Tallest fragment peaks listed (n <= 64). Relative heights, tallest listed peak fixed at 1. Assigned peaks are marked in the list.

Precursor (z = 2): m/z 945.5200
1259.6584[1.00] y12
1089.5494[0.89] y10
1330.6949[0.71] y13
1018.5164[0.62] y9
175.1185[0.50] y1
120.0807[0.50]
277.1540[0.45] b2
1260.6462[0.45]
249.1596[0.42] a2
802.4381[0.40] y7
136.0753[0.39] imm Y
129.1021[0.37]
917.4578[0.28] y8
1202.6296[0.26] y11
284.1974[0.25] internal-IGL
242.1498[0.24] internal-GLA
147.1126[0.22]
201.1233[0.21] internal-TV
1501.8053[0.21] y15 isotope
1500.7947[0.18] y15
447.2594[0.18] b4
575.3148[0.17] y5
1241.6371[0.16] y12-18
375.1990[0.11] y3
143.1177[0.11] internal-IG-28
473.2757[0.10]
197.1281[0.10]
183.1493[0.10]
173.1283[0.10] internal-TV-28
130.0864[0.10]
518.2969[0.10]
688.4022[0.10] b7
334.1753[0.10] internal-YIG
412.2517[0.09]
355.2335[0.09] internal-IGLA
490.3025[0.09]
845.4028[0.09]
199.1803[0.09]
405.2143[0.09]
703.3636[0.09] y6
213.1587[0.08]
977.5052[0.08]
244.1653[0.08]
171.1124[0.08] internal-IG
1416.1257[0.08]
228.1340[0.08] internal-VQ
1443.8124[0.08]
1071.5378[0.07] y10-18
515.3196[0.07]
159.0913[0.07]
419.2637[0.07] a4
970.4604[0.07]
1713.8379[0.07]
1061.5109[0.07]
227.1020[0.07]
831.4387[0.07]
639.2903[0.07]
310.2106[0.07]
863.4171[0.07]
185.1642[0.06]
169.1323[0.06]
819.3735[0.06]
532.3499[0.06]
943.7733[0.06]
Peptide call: LYIGLAGLATDVQTVAQ[Deamidated]R [99%]
Mods: deamidation on Q17; Monoisotopic mass: 1889.0258 Da; Mass error: -0.2 ppm; Share of listed intensity explained: 69%; Protein: Proteasome subunit beta type-3 (PSMB3, P49720); Precursor neutral mass: 1889.025 Da; Order not fixed by the main ion series: L1-Y2, T14-V15, A16-Q17

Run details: Taxonomy: Homo sapiens. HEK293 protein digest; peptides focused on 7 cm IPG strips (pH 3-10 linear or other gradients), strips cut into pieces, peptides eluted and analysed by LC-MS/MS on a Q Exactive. Conditions of this sample: run type: fraction series; strain: HEK293; material: cells; dose: 250 µg peptide; fraction: 05. The sample was digested using trypsin. Frag. method: HCD.